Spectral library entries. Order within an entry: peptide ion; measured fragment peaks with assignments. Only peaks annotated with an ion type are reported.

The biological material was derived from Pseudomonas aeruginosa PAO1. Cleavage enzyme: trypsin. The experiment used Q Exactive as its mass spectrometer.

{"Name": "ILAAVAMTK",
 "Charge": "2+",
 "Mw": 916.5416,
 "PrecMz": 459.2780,
 "peakList": [[72.081, 4, "immonium V"], [86.097, 100, "immonium L/I"], [129.103, 3, "y1-H2O"], [143.118, 3, "int(AV-CO)"], [147.113, 3, "y1"], [171.112, 2, "int(AV)"], [185.128, 2, "int(LA)"], [199.180, 58, "a2"], [227.175, 23, "b2"], [242.150, 6, "int(AAV)"], [248.160, 7, "y2"], [256.165, 2, "int(LAA)"], [298.210, 3, "b3"], [313.187, 10, "int(AAVA)"], [379.201, 7, "y3"], [450.239, 10, "y4"], [549.307, 6, "y5"], [620.346, 7, "y6"], [673.370, 2, "y7-H2O"], [691.381, 32, "y7"], [804.463, 6, "y8"]]}
Estimated probability: 0.99

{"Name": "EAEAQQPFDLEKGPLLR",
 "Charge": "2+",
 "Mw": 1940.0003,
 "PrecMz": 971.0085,
 "peakList": [[175.119, 4, "y1"], [183.075, 4, "b2-H2O"], [200.102, 4, "int(AQ)"], [201.087, 13, "b2"], [311.133, 3, "int(EAQ-H2O)"], [312.120, 6, "b3-H2O"], [329.144, 4, "int(EAQ)"], [401.166, 5, "b4"], [529.227, 5, "b5"], [555.365, 13, "y5"], [642.869, 6, "y11(2+)"], [657.289, 4, "b6"], [683.459, 5, "y6"], [698.387, 6, "y12-NH3(2+)"], [762.426, 4, "y13-NH3(2+)"], [806.449, 6, "y14(2+)"], [925.581, 7, "y8"], [962.487, 17, "parent-NH3(2+)"], [1284.730, 100, "y11"], [1394.789, 4, "y12-H2O"], [1395.779, 5, "y12-NH3"], [1412.790, 6, "y12"]]}
Estimated probability: 0.99

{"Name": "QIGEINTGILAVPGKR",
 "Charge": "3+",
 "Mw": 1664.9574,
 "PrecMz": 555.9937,
 "peakList": [[175.119, 30, "y1"], [214.155, 38, "a2"], [229.147, 7, "y4(2+)"], [370.742, 11, "y7(2+)"], [457.288, 100, "y4"], [627.394, 73, "y6"], [712.914, 12, "y14(2+)"], [740.476, 74, "y7"], [795.401, 26, "b8-H2O"], [813.407, 7, "b8"], [853.559, 7, "y8"], [908.479, 23, "b9-H2O"], [910.589, 27, "y9"], [1011.622, 7, "y10"]]}
Estimated probability: 0.99

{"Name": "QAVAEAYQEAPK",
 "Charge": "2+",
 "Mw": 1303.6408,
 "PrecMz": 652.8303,
 "peakList": [[101.072, 17, "a1"], [129.103, 10, "y1-H2O"], [147.113, 10, "y1"], [171.114, 11, "int(AV)"], [172.108, 46, "a2"], [182.093, 42, "b2-H2O"], [183.077, 13, "b2-NH3"], [200.104, 56, "b2"], [201.088, 31, "int(AE)"], [226.156, 13, "y2-H2O"], [244.166, 88, "y2"], [272.125, 13, "int(AEA)"], [281.162, 24, "b3-H2O"], [282.145, 67, "b3-NH3"], [299.172, 49, "b3"], [315.203, 32, "y3"], [329.147, 12, "int(QEA)"], [352.199, 11, "b4-H2O"], [353.182, 25, "b4-NH3"], [444.245, 15, "y4"], [481.243, 11, "b5-H2O"], [482.226, 13, "b5-NH3"], [492.210, 13, "int(EAYQ)"], [572.305, 18, "y5"], [643.824, 85, "parent-H2O(2+)"], [735.369, 49, "y6"], [806.407, 77, "y7"], [935.448, 62, "y8"], [972.441, 15, "b9-H2O"], [1006.486, 100, "y9"], [1043.482, 21, "b10-H2O"], [1105.556, 55, "y10"], [1176.588, 12, "y11"]]}
Estimated probability: 0.99

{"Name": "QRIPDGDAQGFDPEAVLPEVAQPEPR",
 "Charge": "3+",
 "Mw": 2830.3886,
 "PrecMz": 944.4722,
 "peakList": [[199.107, 4, "int(PE-CO)"], [227.102, 10, "int(PE)"], [272.171, 8, "y2"], [298.138, 11, "int(PEA)"], [397.208, 6, "int(PEAV)"], [413.165, 4, "int(DPEA)"], [498.266, 10, "y4"], [511.765, 12, "y9(2+)"], [626.323, 5, "y5"], [697.359, 7, "y6"], [763.845, 6, "b14(2+)"], [782.377, 5, "b7"], [796.433, 7, "y7"], [799.362, 11, "b15(2+)"], [848.900, 8, "b16(2+)"], [853.417, 4, "b8"], [981.475, 5, "b9"], [1022.524, 100, "y9"], [1135.608, 21, "y10"], [1185.565, 5, "b11"], [1234.678, 8, "y11"], [1300.589, 24, "b12"], [1809.867, 5, "b17"]]}
Estimated probability: 0.99